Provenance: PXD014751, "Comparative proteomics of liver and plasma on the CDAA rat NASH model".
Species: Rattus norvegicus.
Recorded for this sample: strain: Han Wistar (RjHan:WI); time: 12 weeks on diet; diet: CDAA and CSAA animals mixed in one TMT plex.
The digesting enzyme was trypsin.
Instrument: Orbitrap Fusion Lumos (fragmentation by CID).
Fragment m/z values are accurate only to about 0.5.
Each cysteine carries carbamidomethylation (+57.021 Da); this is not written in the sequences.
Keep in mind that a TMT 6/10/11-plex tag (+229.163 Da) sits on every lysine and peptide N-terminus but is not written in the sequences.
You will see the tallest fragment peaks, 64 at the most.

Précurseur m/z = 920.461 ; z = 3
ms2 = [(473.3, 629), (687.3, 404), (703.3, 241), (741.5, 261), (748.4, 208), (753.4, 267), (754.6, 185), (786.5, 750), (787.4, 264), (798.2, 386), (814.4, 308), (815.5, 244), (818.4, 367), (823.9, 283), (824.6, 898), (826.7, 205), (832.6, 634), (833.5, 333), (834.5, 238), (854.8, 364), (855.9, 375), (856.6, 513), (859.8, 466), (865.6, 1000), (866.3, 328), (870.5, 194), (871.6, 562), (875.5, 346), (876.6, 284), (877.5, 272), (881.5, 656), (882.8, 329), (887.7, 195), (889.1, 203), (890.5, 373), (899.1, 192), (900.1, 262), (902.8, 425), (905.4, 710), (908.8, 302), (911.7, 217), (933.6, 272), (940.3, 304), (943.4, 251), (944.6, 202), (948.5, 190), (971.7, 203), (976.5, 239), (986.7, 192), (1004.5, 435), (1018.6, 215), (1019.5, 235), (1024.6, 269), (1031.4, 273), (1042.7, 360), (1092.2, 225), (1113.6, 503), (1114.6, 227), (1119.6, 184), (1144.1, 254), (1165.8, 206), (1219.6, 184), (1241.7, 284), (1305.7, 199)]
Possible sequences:
1) SPCIVFADADLDIAVEFAHHGVF | confident
Chemical formula: C124[13C]4H188N29[15N]O36S | Bonds covered: 13 of 22 | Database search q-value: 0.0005 | Species: Rattus norvegicus | Observed mass: 2758.361 Da | Order not shown by the fragments: S1-I4, A9-D10, L11-I13, F17-H20
Fragment matches:
  814.4 y7
  943.4 y8
  1042.7 y9
  1113.6 y10
  687.3 b4
  786.5 b5
  933.6 b6
  1004.5 b7
  1119.6 b8
  1305.7 b10
  823.9 b13(2+)
  859.8 b14(2+)
  1219.6 b20(2+)
  832.6 b21(3+)
  865.6 b22(3+)
  1024.6 y9-18
  900.1 b15-18(2+)
  787.4 b5+i
  1114.6 y10+i